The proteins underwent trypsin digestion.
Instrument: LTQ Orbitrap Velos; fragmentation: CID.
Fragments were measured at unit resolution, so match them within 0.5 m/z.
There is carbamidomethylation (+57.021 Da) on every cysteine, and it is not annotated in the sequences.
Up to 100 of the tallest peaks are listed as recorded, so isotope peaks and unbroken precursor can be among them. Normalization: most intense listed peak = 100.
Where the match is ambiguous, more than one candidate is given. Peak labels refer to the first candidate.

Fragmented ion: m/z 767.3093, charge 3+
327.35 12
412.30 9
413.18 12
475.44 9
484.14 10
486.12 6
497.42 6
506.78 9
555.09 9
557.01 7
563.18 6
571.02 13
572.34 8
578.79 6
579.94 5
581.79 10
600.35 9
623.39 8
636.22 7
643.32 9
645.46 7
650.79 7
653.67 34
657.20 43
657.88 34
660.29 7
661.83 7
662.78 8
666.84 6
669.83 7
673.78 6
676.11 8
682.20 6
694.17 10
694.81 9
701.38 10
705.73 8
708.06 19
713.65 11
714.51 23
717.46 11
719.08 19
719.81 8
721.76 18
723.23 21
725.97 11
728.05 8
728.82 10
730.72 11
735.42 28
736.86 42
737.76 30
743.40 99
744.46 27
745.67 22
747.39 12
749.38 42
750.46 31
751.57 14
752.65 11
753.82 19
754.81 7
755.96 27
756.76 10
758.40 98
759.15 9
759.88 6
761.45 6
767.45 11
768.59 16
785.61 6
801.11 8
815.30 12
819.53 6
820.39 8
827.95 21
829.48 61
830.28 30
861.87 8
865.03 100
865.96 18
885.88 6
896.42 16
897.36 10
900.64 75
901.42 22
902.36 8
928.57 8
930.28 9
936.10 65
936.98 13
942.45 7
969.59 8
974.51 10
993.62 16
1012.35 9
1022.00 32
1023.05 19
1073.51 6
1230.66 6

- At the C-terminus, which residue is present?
  Residue: arginine (R).

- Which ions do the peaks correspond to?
  865.03 y17^2, 743.40 y14^2, 900.64 y18^2, 936.10 y19^2, 829.48 y16^2, 657.20 y12^2, 653.67 y6, 1022.00 y21^2, 993.62 y20^2, 327.35 y6^2, 815.30 b9, 643.32 b7, 506.78 y9^2, 1012.35 y9, 572.34 b6, 801.11 y15^2, 761.45 p-H2O^3, 497.42 y5, 682.20 b8-H2O

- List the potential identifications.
  CPGDAAAGDGDGDEDEDRPAGPR
Reliability: 99%